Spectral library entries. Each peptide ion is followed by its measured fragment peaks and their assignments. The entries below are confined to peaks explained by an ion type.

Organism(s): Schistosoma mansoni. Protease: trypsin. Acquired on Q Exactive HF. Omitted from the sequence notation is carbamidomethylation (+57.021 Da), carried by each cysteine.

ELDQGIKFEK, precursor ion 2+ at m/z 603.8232
84.044: 25.25 = imm(E-H2O)
84.081: 76.64 = imm(K-NH3)
86.097: 100.00 = imm(L/I)
88.039: 7.53 = imm(D)
101.071: 15.02 = imm(Q)
102.055: 15.89 = a1+
120.081: 18.63 = imm(F)
129.102: 88.96 = y1-H2O+
130.086: 64.77 = y1-NH3+
147.112: 74.19 = y1+
201.123: 53.90 = int. LD-CO
215.139: 81.66 = a2+
225.123: 25.63 = b2-H2O+
229.118: 14.53 = int. LD
244.092: 12.66 = int. DQ
258.144: 17.64 = y2-H2O+
276.155: 10.72 = y2+
301.114: 16.08 = int. DQG
340.150: 7.18 = b3-H2O+
357.177: 6.02 = int. LDQ
405.213: 6.58 = y3-H2O+
423.223: 34.09 = y3+
525.231: 25.00 = b5-H2O+
533.310: 8.29 = y4-H2O+
539.297: 6.07 = y9++
551.319: 35.40 = y4+
664.401: 5.84 = y5+
721.422: 51.42 = y6+
831.473: 7.87 = y7-H2O+
832.461: 35.42 = y7-NH3+
849.481: 7.43 = y7+
964.506: 67.95 = y8+
1032.537: 44.84 = a9+
1060.536: 30.60 = b9+
Assignment confidence: near certain, 99%